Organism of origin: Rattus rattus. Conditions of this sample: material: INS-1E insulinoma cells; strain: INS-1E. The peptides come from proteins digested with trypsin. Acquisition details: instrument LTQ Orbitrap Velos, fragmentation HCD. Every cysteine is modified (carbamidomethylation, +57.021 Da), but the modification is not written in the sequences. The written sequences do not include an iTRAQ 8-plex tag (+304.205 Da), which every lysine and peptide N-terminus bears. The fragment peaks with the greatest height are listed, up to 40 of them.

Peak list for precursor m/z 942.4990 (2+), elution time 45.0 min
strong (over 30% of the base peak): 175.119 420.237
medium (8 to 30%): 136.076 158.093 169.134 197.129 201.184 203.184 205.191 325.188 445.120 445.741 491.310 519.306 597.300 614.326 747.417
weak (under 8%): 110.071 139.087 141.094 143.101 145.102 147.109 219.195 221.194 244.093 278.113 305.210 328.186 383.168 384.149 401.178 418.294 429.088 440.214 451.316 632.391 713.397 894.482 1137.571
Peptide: DVLDFYNVPVQDR
ID confidence: 0.90
Modified residues: only the fixed ones
Calculated mass: 1882.9732 Da
Share of listed intensity explained: 67%
Cleavages seen: 8 of 12
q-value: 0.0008
Neutral mass: 1882.983 Da
Annotated peaks: 136.08 -> immonium Y | 158.09 -> y1-17 | 169.13 -> VP-28 internal | 175.12 -> y1 | 197.13 -> VP internal | 244.09 -> QD internal | 278.11 -> YN internal | 305.21 -> intact tag | 325.19 -> PVQ internal | 328.19 -> VLD internal | 401.18 -> y3-17 | 420.24 -> b1 | 440.21 -> PVQD internal | 491.31 -> a2 | 519.31 -> b2 | 597.30 -> y5-17 | 614.33 -> y5 | 632.39 -> b3 | 713.40 -> y6 | 747.42 -> b4 | 894.48 -> b5 | 1137.57 -> y9